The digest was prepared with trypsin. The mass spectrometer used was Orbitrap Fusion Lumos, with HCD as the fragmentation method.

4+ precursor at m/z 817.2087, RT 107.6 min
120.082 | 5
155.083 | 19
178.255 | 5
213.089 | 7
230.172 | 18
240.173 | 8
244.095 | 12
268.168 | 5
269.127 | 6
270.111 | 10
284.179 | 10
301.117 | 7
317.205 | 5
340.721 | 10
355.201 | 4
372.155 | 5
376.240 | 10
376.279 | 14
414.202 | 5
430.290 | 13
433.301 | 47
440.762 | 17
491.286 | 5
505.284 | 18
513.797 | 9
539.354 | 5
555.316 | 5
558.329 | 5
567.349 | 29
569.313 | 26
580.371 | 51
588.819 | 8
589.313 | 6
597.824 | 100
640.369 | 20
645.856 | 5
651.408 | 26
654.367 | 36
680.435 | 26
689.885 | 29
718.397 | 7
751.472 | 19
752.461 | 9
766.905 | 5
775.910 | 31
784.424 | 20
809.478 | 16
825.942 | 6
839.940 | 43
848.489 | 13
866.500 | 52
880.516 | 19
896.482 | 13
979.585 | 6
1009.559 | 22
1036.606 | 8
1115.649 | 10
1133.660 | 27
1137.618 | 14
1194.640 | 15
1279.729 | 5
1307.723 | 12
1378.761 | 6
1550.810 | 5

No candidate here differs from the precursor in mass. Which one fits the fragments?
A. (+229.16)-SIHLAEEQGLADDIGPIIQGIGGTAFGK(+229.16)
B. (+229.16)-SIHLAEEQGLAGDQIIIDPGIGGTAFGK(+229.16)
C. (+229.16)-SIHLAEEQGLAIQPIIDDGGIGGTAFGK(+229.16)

B

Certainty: 0.99
Ions assigned:
ion	m/z
F immonium	120.082
internal PG	155.083
internal DP	213.089
tag ion	230.172
internal DQ	244.095
internal PGI	268.168
internal DPG	270.111
b3^2+	284.179
internal GDQ	301.117
b1	317.205
b4^2+	340.721
internal AGDQ	372.155
b5^2+	376.240
y1	376.279
internal GDQI	414.202
b2	430.290
y2	433.301
b6^2+	440.762
b7^2+	505.284
a3	539.354
y10-18^2+	558.329
b3	567.349
b8^2+	569.313
y3	580.371
b9-18^2+	588.819
b9-17^2+	589.313
b9^2+	597.824
b10-17^2+	645.856
y4	651.408
b10^2+	654.367
b4	680.435
b11^2+	689.885
b12^2+	718.397
b5	751.472
y5	752.461
b13-18^2+	766.905
b13^2+	775.910
y6	809.478
b14^2+	839.940
y7-18	848.489
y7	866.500
b6	880.516
b15^2+	896.482
y8	979.585
b7	1009.559
y9	1036.606
y10-18	1115.649
y10	1133.660
b8	1137.618
b9	1194.640
a10	1279.729
b10	1307.723
b11	1378.761
b13	1550.810